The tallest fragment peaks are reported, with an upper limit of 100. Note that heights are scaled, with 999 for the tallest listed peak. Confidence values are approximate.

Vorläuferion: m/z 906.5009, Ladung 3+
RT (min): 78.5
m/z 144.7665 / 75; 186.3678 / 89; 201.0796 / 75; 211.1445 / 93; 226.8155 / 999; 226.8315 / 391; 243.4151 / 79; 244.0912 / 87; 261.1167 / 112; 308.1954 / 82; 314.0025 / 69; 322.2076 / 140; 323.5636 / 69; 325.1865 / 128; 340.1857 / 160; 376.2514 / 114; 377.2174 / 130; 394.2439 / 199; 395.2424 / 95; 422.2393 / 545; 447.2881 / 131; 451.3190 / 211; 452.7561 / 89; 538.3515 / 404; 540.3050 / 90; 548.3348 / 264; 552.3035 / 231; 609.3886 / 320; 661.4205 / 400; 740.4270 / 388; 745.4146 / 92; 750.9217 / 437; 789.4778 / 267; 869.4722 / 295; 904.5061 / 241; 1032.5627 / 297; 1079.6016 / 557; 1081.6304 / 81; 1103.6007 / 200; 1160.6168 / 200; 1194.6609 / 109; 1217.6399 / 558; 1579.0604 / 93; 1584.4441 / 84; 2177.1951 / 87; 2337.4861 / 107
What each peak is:
y1 +K(tmtpro)	451.3190
y2 +S	538.3515
y3 +A	609.3886
y4 +M	740.4270
y5 +E	869.4722
y7 +PI	1079.6016
y7²⁺	540.3050
y11²⁺	750.9217
b1 +(tmtpro)-A	376.2514
b2 +A	447.2881
b3 +T	548.3348
b4 +L	661.4205
b5 +Q	789.4778
b6 +D	904.5061
b7 +Q	1032.5627
b8 +A	1103.6007
b9 +G	1160.6168
b10 +G	1217.6399
int PL	211.1445
int QD	244.0912
int PPL	308.1954
int PLN	325.1865
int PIE	340.1857
int PPLN	422.2393
Peptide matches:
1. (tmtpro)-AATLQDQAGGPPLNPIEMASK(tmtpro) (firm)
Modifications: a TMTpro tag on the N-terminus and a TMTpro tag on K21; Molecular formula: C106[13C]14H199N27[15N]4O37S; Calculated monoisotopic mass: 2716.4715 Da; Bonds covered: 16 of 20; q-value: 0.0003; Measured neutral mass: 2716.481 Da; Residues whose order the peaks leave open: P11-N14, P15-I16

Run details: The proteins underwent trypsin digestion. Spectra were acquired on Orbitrap Fusion Lumos.